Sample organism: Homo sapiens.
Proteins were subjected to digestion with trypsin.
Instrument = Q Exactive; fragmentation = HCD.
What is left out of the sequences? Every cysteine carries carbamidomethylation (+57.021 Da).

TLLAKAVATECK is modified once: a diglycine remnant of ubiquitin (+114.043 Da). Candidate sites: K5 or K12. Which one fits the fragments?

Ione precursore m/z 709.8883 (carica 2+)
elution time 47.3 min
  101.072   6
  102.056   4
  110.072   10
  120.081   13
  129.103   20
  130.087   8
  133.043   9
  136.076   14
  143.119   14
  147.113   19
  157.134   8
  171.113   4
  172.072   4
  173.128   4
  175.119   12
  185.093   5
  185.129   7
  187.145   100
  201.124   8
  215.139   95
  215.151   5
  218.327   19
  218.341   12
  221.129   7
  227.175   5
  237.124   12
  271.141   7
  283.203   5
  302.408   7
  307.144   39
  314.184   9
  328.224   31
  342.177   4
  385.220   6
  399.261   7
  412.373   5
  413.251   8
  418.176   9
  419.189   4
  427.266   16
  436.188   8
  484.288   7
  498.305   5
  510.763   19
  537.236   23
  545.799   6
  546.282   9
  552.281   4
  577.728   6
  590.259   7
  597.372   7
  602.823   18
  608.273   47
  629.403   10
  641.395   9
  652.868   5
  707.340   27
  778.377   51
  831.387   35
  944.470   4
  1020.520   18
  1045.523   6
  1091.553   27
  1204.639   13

The modification sits at K5, so the peptide is TLLAK(+114.04)AVATECK. The fragment evidence, y2 at 307.144, y5 at 608.273 and y7 at 778.377, agrees with K5 but not with K12.

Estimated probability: 0.99
What each peak is:
  147.113 y1
  307.144 y2
  436.188 y3
  537.236 y4
  608.273 y5
  707.340 y6
  778.377 y7
  1020.520 y8
  510.763 y8^2
  1091.553 y9
  546.282 y9^2
  1204.639 y10
  602.823 y10^2
  215.139 b2
  328.224 b3
  399.261 b4
  641.395 b5
  129.103 y1-H2O
  130.087 y1-NH3
  418.176 y3-H2O
  590.259 y5-H2O
  187.145 a2
  143.119 int(AV-CO)
  157.134 int(LA-CO)
  171.113 int(AV)
  185.129 int(LA)
  227.175 int(LL)
  314.184 int(AK(+114.04))
  385.220 int(AK(+114.04)A)
  413.251 int(K(+114.04)AV)
  427.266 int(LAK(+114.04))
  484.288 int(AK(+114.04)AV)
  498.305 int(LAK(+114.04)A)
  102.056 immonium E
  133.043 immonium C(cam)